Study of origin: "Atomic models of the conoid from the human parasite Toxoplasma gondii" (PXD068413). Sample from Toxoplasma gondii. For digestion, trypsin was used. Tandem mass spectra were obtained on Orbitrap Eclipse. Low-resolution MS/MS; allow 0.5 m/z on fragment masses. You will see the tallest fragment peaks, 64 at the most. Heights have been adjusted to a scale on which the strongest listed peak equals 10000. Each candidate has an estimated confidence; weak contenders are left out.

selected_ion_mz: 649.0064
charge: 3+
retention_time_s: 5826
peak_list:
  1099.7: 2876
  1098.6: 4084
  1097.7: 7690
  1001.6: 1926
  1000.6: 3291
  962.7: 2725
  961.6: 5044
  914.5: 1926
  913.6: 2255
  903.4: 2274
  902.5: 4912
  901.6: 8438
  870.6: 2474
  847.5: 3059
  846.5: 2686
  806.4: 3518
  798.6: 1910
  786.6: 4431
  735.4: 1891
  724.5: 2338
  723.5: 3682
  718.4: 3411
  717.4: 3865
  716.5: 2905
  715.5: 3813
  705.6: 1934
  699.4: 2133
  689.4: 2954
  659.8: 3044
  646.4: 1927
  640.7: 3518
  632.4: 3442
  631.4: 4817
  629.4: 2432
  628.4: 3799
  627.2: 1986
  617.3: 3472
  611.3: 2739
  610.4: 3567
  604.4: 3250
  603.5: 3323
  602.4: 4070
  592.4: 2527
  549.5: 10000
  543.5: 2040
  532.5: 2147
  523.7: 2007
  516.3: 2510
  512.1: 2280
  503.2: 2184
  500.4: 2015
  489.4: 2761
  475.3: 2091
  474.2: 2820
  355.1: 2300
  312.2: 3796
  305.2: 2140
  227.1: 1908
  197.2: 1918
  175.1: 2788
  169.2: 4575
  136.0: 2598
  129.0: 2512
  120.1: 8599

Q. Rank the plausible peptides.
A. EANTFTAIPVDALQDALR
Chance of being right: 99%

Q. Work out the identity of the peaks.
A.
immonium F: 120.1
y1: 175.1
y4: 474.2
y10^2: 549.5
y5: 602.4
b6-H2O: 646.4
y6: 715.5
b7-H2O: 717.4
b7: 735.4
y7: 786.6
y8: 901.6
y8 M+1: 902.5
y9: 1000.6
y9 M+1: 1001.6
y10: 1097.7
y10 M+1: 1098.6

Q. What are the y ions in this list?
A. y1, y4, y5, y6, y7, y8, y9 and y10.

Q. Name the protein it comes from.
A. Glycosyl hydrolases family 35 protein (TGME49_320588, S8F9X9), residues 1130 to 1147.

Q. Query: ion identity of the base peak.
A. Peak m/z 549.5 -> y10^2: the last 10 residues (PVDALQDALR), charge 2+.